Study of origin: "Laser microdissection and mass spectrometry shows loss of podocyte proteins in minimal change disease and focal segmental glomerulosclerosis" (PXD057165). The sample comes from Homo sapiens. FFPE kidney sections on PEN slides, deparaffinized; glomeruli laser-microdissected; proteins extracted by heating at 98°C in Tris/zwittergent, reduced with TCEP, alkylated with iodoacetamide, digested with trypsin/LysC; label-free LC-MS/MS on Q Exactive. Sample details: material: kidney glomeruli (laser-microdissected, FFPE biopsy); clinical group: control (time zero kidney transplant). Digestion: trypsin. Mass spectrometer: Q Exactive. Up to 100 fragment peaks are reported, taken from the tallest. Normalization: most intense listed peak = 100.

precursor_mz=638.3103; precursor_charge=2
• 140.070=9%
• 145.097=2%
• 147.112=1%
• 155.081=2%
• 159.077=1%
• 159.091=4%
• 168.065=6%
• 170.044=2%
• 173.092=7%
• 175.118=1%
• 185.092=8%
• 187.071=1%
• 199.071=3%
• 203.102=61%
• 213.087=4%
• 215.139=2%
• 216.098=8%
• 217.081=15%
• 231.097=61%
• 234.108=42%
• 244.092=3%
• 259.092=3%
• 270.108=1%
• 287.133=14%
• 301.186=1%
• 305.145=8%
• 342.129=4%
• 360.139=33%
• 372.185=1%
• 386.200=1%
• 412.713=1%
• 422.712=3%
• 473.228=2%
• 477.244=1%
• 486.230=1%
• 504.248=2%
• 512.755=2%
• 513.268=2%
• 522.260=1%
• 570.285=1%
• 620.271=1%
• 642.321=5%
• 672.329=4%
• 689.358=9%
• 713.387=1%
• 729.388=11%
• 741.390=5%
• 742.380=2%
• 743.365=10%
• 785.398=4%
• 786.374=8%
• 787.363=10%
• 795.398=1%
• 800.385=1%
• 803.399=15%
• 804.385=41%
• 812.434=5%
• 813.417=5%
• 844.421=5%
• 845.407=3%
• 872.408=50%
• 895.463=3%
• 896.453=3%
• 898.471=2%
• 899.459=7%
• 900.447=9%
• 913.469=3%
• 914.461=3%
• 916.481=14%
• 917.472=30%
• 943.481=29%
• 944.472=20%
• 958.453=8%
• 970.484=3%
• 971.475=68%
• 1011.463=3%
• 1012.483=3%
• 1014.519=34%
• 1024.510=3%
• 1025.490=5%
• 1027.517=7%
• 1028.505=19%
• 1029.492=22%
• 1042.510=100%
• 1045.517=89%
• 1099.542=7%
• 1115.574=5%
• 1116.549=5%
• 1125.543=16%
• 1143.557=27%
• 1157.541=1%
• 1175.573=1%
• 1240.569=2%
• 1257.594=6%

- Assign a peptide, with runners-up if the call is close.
  TEELNREVATN, 99%

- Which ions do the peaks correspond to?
  234.108 (y2), 305.145 (y3), 689.358 (y6), 803.399 (y7), 916.481 (y8), 1045.517 (y9), 231.097 (b2), 360.139 (b3), 473.228 (b4), 743.365 (b6), 372.185 (b6++), 872.408 (b7), 971.475 (b8), 1042.510 (b9), 1143.557 (b10), 216.098 (y2-H2O), 217.081 (y2-NH3), 287.133 (y3-H2O), 386.200 (y4-H2O), 672.329 (y6-NH3), 786.374 (y7-NH3), 898.471 (y8-H2O), 899.459 (y8-NH3), 1027.517 (y9-H2O), 1028.505 (y9-NH3), 1157.541 (y10-NH3), 213.087 (b2-H2O), 342.129 (b3-H2O), 1024.510 (b9-H2O), 1025.490 (b9-NH3), 512.755 (b9-H2O++), 1125.543 (b10-H2O), 203.102 (a2), 943.481 (a8), 1014.519 (a9), 145.097 (AT-CO internal), 155.081 (AT-H2O internal), 173.092 (AT internal), 259.092 (EE internal)

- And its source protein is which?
  Keratin, type I cytoskeletal 14 (KRT14, P02533), residues 310 to 320 (other genes whose proteins hold it: 1).

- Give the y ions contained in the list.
  y2, y3, y6, y7, y8 and y9.

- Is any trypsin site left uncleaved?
  After R6; 1 in total.

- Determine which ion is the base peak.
  The peak at m/z 1042.510 comes from b9, that is, the first 9 residues (TEELNREVA), charge 1+.